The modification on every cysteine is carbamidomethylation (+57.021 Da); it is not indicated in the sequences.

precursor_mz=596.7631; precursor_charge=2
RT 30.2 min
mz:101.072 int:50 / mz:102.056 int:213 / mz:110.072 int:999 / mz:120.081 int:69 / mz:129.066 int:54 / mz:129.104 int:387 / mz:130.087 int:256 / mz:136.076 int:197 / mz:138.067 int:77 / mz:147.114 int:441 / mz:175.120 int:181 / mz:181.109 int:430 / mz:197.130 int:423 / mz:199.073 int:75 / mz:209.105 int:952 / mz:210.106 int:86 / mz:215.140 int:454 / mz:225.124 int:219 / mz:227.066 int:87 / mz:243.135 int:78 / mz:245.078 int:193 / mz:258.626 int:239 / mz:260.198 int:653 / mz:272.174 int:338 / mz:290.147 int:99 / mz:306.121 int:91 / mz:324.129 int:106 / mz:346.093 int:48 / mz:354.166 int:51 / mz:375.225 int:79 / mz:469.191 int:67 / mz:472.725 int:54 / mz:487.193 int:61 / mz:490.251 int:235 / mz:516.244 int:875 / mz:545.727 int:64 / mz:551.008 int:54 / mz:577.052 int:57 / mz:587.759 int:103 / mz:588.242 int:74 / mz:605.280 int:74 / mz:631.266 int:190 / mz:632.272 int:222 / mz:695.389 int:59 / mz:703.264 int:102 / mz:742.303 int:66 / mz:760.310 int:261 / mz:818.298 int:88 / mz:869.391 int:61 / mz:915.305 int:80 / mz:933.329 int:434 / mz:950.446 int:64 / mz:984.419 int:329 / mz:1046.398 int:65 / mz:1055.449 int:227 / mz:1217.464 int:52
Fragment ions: immonium H 110.072, b(2) 209.105, y(2) 260.198, y(1) 147.114, b(8) 933.329, a(2) 181.109, y(1)-H2O 129.104, y(8) 984.419, y(1)-NH3 130.087, y(4) 490.251, y(9) 1055.449, immonium Y 136.076, b(3) 324.129, p-H2O++ 587.759, b(6) 703.264, b(3)-H2O 306.121, b(7) 818.298, b(2) isotope 210.106, b(8)-H2O 915.305, y(3) 375.225, y(5) 605.280, b(5) 588.242, b(4)-H2O 469.191, b(9) 1046.398, b(4) 487.193, y(7) 869.391
Rank 1: HADYTN[+0.9840]DDLK
Estimated confidence: 0.99
Mods: deamidation on N6; Elemental formula: C50H73N13O21; Calculated monoisotopic mass: 1191.5044 Da; Error: +6.1 ppm; Intensity explained: 57%; Cleavages seen: 9 of 9; Protein's organism: Homo sapiens; Neutral mass: 1191.512 Da

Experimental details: The biological source of the sample is Homo sapiens. Experimental condition: method: Q Exactive, LC-MS/MS. Peptides were produced with trypsin as the protease. The method of fragmentation was HCD.